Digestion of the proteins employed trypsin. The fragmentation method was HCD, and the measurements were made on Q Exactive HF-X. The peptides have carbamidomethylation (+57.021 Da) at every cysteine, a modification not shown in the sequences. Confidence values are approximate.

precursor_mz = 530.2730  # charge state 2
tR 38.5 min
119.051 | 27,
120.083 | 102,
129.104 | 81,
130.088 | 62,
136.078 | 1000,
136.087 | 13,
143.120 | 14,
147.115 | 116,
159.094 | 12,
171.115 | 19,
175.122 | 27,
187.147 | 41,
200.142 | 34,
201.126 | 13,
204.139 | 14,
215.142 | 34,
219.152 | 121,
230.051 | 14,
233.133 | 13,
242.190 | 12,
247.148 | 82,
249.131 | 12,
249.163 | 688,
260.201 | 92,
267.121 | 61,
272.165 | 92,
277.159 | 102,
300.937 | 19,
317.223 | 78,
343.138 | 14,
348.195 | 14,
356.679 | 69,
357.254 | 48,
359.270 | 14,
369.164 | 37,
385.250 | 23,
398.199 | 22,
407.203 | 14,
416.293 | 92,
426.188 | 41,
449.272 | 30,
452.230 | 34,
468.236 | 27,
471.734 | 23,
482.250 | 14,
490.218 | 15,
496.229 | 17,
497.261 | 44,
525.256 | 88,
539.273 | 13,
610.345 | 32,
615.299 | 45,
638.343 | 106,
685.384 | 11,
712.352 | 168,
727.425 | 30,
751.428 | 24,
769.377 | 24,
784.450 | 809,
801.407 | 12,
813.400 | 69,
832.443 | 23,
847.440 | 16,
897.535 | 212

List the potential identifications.
VFTPYYNR
Estimated probability: 0.98

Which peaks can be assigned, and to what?
* 120.083 = F immonium
* 136.078 = Y immonium
* 175.122 = y1
* 219.152 = a2
* 247.148 = b2
* 348.195 = b3
* 356.679 = y5++
* 398.199 = y6-H2O++
* 407.203 = y6++
* 452.230 = y3
* 471.734 = y7-H2O++
* 615.299 = y4
* 712.352 = y5
* 813.400 = y6

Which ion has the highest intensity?
At m/z 136.078: Y immonium, corresponding to the immonium ion of tyrosine.

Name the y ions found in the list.
y1, y3, y4, y5 and y6.

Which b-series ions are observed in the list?
b2 and b3.